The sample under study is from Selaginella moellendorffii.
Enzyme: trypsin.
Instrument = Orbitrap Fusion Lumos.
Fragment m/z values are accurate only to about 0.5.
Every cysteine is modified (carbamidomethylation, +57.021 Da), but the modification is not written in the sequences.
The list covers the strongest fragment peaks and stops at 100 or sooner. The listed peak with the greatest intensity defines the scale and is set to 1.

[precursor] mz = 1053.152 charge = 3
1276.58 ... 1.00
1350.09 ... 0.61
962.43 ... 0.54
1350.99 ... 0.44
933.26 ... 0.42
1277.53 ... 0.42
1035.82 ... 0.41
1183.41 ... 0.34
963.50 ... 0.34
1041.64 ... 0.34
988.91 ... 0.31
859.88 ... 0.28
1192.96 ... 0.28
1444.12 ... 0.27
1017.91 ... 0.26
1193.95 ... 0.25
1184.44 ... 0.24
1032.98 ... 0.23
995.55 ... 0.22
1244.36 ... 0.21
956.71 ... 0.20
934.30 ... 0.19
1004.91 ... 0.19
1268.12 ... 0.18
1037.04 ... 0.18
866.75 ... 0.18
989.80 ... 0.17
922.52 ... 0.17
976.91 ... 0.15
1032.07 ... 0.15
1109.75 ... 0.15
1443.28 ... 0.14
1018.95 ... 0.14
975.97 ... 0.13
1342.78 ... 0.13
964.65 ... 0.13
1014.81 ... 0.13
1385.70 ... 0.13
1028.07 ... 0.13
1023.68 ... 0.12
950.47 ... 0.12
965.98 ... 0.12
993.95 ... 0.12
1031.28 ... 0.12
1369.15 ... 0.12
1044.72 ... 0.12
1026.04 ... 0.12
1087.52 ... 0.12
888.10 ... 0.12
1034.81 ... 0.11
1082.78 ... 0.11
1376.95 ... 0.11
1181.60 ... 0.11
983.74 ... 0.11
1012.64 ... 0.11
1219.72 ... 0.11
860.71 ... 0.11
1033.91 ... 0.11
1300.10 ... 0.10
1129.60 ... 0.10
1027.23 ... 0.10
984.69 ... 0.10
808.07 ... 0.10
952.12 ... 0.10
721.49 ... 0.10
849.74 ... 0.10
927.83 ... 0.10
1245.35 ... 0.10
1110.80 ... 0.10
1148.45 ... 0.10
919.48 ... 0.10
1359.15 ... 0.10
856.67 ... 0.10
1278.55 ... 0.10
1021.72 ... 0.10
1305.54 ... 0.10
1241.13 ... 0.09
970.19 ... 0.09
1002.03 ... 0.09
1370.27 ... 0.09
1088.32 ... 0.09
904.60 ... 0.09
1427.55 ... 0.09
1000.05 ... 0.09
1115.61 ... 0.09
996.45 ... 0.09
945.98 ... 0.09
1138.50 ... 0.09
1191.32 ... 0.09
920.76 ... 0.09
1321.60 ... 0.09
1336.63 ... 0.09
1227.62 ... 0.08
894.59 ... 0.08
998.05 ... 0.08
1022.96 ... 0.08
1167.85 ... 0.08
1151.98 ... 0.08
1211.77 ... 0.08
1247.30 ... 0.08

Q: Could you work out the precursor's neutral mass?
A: Evaluating 3 × (m/z − 1.00728) gives 3156.434 Da.

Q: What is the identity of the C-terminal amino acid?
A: That is arginine (R).

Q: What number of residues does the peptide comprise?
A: It has 27 residues.

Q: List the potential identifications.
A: SSVWFWM[Oxidation]QNSNCHTAITQNQGFGATIR
Est. probability: 99%

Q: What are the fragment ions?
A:
- y7, 721.49
- y15(2+), 808.07
- y16(2+), 888.10
- y24(3+), 962.43
- y18(2+), 988.91
- y20(2+), 1109.75
- y21(2+), 1183.41
- b21(2+), 1247.30
- y12, 1305.54

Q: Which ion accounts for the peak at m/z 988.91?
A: The ion observed at m/z 988.91 is y18(2+). It represents the last 18 residues (SNCHTAITQNQGFGATIR), charge 2+.

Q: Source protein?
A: Glycoside hydrolase family 19 catalytic domain-containing protein (SELMODRAFT_426710, D8SX89), residues 158 to 184 (other genes whose proteins hold it: 11).